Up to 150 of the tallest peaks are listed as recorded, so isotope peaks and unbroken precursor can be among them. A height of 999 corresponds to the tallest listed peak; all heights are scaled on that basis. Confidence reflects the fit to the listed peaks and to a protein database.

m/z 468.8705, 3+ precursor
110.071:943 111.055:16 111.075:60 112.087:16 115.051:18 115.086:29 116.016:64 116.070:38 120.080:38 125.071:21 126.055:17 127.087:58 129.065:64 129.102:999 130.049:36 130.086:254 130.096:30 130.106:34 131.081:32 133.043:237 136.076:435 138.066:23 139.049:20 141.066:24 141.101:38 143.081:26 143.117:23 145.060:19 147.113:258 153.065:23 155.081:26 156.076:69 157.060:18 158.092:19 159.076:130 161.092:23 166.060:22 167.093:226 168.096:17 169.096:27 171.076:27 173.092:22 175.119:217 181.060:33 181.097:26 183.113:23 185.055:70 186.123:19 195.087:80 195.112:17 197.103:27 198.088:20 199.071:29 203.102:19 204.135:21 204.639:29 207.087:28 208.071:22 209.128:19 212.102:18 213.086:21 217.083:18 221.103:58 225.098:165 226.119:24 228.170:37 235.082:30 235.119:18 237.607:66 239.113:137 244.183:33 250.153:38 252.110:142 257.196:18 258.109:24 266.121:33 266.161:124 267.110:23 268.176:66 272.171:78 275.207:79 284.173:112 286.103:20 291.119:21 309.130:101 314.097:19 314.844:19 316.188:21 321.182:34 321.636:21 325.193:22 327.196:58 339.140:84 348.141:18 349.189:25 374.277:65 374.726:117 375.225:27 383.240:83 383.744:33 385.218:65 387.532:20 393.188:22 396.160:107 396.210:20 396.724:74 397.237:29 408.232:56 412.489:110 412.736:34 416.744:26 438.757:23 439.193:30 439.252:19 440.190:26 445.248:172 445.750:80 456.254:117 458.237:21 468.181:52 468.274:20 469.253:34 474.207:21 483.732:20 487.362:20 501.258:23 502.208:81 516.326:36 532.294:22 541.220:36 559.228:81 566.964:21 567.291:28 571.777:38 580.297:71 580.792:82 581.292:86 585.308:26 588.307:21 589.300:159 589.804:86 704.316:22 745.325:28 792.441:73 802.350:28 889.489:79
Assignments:
ion	m/z
y1	147.113
y2	284.173
y3	385.218
y4	456.254
y5	585.308
y6	745.325
b1	195.087
b2	309.130
b3	396.160
b4	559.228
y1-H2O	129.102
y1-NH3	130.086
y2-H2O	266.161
y5-H2O	567.291
b2-H2O	291.119
b4-H2O	541.220
b5-H2O++	321.636
a1	167.093
int. EATH	439.193
imm H	110.071
imm C(cam)	133.043
imm Y	136.076
imm H M+1	111.075
a1 M+1	168.096
Likeliest peptide: (+57.02)-HNSYTC(+57.02)EATHK, weak, 50% or H(+57.02)NSYTC(+57.02)EATHK, very weak, 20% or something else, very weak, 30%
Same sequence; the site is what is uncertain.
Measured neutral mass: 1403.590 Da

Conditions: Material from Homo sapiens was analysed. Enzymatic digestion was performed using trypsin. Acquisition: HCD on Q Exactive.